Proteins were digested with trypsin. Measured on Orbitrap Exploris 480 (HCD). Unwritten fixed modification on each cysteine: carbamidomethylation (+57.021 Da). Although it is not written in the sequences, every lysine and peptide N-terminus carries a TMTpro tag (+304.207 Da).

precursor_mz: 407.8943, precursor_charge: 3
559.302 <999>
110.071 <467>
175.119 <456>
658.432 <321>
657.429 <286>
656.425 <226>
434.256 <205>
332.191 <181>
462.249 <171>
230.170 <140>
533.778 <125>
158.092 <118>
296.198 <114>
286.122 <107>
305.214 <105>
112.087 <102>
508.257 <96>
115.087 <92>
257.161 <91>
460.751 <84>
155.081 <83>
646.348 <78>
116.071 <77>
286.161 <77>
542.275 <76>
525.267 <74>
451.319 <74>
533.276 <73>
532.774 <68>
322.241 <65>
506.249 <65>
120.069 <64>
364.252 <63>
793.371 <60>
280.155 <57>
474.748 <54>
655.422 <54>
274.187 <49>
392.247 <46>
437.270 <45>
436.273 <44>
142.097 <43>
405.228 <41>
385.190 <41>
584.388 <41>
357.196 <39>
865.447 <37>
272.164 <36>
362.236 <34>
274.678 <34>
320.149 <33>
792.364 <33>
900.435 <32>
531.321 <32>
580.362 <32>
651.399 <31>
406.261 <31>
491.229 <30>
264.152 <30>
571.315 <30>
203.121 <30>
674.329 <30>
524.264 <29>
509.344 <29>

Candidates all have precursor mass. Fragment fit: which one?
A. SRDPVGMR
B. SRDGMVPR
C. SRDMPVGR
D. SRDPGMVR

D, sequence SRDPGMVR. Tally of matched b and y ions: 8 for A, 7 for B, 7 for C and 11 for D.

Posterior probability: 99%
Peak labels: imm. R-NH3 at 112.087; y1-NH3 at 158.092; y1 at 175.119; y2-NH3 at 257.161; y2 at 274.187; b2^2 at 274.678; y5^2 at 280.155; internal-PGM at 286.122; tag ion at 305.214; b3^2 at 332.191; a1 at 364.252; internal-PGMV at 385.190; b1 at 392.247; y3 at 405.228; y4 at 462.249; b6^2 at 474.748; b2-NH3 at 531.321; y5-NH3 at 542.275; y5 at 559.302; b3-NH3 at 646.348; y6 at 674.329